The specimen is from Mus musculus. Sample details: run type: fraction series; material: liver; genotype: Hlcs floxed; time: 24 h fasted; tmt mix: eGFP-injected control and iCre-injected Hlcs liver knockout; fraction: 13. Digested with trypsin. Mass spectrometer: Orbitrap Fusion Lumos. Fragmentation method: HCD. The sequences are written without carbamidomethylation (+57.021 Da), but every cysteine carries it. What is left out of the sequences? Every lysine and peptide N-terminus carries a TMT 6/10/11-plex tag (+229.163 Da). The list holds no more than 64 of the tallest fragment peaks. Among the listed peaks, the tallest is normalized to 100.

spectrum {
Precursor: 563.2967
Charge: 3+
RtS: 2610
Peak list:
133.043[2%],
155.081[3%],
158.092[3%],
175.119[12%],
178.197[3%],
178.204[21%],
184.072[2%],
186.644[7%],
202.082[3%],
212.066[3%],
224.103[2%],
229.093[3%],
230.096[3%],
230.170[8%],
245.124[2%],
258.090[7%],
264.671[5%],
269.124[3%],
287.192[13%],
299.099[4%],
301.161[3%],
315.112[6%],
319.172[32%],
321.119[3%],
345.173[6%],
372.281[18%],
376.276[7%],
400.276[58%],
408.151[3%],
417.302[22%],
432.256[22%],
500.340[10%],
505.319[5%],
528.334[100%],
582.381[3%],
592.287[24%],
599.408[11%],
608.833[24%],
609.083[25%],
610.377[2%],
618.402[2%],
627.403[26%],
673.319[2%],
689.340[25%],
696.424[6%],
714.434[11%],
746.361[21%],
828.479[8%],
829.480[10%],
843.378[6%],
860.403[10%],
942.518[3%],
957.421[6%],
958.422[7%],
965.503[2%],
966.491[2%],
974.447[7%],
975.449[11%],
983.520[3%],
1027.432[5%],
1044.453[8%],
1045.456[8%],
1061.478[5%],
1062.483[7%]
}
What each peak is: 133.043 immonium C(cam) | 155.081 internal-GP | 158.092 y1-NH3+ | 175.119 y1+ | 184.072 internal-SN-H2O | 202.082 internal-SN | 229.093 internal-NN | 230.096 internal-PC-CO | 230.170 tag ion | 245.124 y2-NH3+ | 258.090 internal-PC | 269.124 internal-NGP | 287.192 b1+ | 301.161 y3-H2O+ | 315.112 internal-GPC | 319.172 y3+ | 345.173 y6++ | 372.281 a2+ | 400.276 b2+ | 432.256 y4+ | 500.340 a3+ | 528.334 b3+ | 592.287 y5+ | 599.408 a4+ | 610.377 b4-NH3+ | 627.403 b4+ | 689.340 y6+ | 696.424 b5-H2O+ | 714.434 b5+ | 746.361 y7+ | 828.479 b6+ | 843.378 y8-NH3+ | 860.403 y8+ | 942.518 b7+ | 957.421 y9-NH3+ | 958.422 y9-NH3+ 13C | 974.447 y9+ | 1044.453 y10-NH3+ | 1045.456 y10-NH3+ 13C | 1061.478 y10+
Peptide: GIQVSNNGPCLGSR
Confidence: 0.99
Modified residues: only the fixed ones
Theoretical neutral mass: 1686.8674 Da
Precursor error: +0.5 ppm
Matched intensity: 74%
Cleavages seen: 12 of 13
Organism: Mus musculus
Precursor neutral mass: 1686.868 Da
Residues whose order the peaks leave open: G12-S13